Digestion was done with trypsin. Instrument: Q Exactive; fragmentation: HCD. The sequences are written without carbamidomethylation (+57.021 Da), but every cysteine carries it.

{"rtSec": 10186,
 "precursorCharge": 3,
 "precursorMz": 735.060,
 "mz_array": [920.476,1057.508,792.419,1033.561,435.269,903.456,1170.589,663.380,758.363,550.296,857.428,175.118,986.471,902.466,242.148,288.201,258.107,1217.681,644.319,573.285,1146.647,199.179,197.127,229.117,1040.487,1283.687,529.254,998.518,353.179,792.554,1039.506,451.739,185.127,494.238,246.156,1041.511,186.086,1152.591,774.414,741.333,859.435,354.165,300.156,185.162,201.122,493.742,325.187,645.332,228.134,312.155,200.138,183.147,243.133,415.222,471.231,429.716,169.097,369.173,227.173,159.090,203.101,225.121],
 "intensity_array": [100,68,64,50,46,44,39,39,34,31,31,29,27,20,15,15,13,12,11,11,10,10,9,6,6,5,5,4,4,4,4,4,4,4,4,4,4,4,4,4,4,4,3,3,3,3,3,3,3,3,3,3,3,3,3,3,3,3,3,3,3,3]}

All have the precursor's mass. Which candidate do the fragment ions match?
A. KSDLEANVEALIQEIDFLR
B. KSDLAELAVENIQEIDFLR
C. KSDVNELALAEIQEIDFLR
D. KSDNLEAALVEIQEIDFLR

Result: A, KSDLEANVEALIQEIDFLR. The b and y ions that match come to 20 for A, 11 for B, 11 for C and 11 for D.

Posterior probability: 0.99
Peaks accounted for: 175.118 (y1); 185.127 (AL internal); 186.086 (AN internal); 199.179 (LI-CO internal); 201.122 (DL-CO internal); 225.121 (LE-H2O internal); 227.173 (LI internal); 229.117 (DL internal); 242.148 (IQ internal); 243.133 (LE internal); 258.107 (QE internal); 288.201 (y2); 300.156 (VEA internal); 435.269 (y3); 451.739 (y7-H2O 2+); 493.742 (b9 2+); 529.254 (b10 2+); 550.296 (y4); 573.285 (b5); 644.319 (b6); 663.380 (y5); 741.333 (b7-NH3); 758.363 (b7); 774.414 (y6-H2O); 792.419 (y6); 857.428 (b8); 902.466 (y7-H2O); 903.456 (y7-NH3); 920.476 (y7); 986.471 (b9); 1033.561 (y8); 1039.506 (b10-H2O); 1040.487 (b10-NH3); 1057.508 (b10); 1146.647 (y9); 1152.591 (b11-H2O); 1170.589 (b11); 1217.681 (y10); 1283.687 (b12)